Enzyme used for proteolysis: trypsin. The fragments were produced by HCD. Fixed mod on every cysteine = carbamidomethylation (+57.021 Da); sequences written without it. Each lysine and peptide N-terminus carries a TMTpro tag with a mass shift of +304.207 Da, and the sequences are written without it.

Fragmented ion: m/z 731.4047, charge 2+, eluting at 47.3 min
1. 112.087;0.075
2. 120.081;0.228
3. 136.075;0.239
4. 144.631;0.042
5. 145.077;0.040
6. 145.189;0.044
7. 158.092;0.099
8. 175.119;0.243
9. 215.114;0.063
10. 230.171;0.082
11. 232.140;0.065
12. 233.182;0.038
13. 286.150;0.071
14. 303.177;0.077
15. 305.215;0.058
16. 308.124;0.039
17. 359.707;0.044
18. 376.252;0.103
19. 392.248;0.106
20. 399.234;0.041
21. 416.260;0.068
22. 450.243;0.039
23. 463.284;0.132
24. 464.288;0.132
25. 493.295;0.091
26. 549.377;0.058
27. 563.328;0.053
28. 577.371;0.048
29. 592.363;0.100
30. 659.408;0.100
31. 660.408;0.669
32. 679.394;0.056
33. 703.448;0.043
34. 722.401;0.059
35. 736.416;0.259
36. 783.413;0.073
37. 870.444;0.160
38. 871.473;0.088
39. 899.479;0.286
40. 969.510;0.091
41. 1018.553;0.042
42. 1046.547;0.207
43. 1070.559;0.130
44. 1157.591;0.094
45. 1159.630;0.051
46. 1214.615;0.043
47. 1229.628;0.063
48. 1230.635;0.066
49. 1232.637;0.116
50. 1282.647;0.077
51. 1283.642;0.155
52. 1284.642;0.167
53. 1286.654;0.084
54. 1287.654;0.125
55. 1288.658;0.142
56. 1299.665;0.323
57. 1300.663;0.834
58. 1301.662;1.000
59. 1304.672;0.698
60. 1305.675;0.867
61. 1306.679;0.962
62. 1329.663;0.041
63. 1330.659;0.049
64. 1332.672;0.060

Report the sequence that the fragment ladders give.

Charge 2+ and m/z 731.4047 put the neutral mass of the precursor at 1460.795 Da.

y-ion ladder, read starting at the C-terminus, from H2O plus a proton (19.018):
y1 175.119: +156.101 = R
y2 232.140: +57.021 = G
y3 303.177: +71.037 = A
y4 416.260: +113.083 = L/I
y5 563.328: +147.068 = F
y7 783.413: +220.085 = possibly G + Y (order not shown)
y8 870.444: +87.031 = S
y9 969.510: +99.066 = V
y10 1070.559: +101.049 = T
Gap between the last y ion and the whole peptide (MH+): 391.24 = S with the terminal +304.21

b ions in order from the N-terminus, measured from a proton (1.007):
b1 392.248: +391.241 = S with the terminal +304.21
b2 493.295: +101.047 = T
b3 592.363: +99.068 = V
b4 679.394: +87.031 = S
b5 736.416: +57.022 = G
b6 899.479: +163.063 = Y
b7 1046.547: +147.068 = F
b8 1159.630: +113.083 = L/I
Final b -> MH+ less water: 284.16 = possibly Q + R (order not shown)

Match = STVSGYFLAGR, mass (calc.) = 1460.795 Da. Telling L from I takes more than these masses.

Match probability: 99%
Fragment assignments: 175.12 y1, 232.14 y2, 303.18 y3, 416.26 y4, 563.33 y5, 783.41 y7, 870.44 y8, 969.51 y9, 1070.56 y10, 392.25 b1, 493.30 b2, 592.36 b3, 679.39 b4, 736.42 b5, 899.48 b6, 1046.55 b7, 1159.63 b8, 158.09 y1-NH3, 215.11 y2-NH3, 286.15 y3-NH3, 399.23 y4-NH3, 1018.55 a7, 722.40 precursor-H2O++, 308.12 int. SGY, 112.09 R-NH3 immonium, 120.08 F immonium, 136.08 Y immonium, 305.22 cleaved tag